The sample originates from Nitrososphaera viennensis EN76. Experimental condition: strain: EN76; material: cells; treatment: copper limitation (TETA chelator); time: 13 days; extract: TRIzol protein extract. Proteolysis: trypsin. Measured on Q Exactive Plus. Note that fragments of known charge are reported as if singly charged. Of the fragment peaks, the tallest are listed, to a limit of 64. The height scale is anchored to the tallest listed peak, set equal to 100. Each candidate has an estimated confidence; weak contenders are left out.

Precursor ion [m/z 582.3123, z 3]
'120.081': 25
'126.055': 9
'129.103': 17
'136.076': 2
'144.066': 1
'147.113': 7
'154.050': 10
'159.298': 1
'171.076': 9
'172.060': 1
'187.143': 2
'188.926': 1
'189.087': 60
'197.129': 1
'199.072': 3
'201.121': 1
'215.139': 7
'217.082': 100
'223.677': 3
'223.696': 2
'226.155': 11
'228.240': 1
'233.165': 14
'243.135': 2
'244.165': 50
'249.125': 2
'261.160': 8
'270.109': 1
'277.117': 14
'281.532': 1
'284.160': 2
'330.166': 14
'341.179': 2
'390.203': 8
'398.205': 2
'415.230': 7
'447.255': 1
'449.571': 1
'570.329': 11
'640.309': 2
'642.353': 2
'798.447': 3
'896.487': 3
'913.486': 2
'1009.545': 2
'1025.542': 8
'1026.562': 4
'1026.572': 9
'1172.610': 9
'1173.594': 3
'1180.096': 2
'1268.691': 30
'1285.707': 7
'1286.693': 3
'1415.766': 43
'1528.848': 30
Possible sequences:
- SELFEILDRVQGNPK (confidence 99%)
Mods: none
Molecular formula: C77H125N21O25
Calculated mass: 1743.9155 Da
Precursor mass error: -0.3 ppm
Explained intensity: 83%
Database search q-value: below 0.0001
Organism: Nitrososphaera viennensis
Ions assigned: 120.081 Imm-F | 129.103 y1-H2O | 147.113 y1 | 189.087 a2 | 199.072 b2-H2O | 215.139 EL-CO internal | 217.082 b2 | 226.155 y2-H2O | 233.165 LF-CO internal | 243.135 EL internal | 244.165 y2 | 249.125 FE-CO internal | 261.160 LF internal | 277.117 FE internal | 330.166 b3 | 341.179 y3-NH3 | 390.203 ELF internal | 398.205 y4-NH3 | 415.230 y4 | 570.329 y10^2+ | 642.353 y6 | 913.486 y8 | 1009.545 y9-NH3 | 1026.572 y9 | 1268.691 y11 | 1415.766 y12 | 1528.848 y13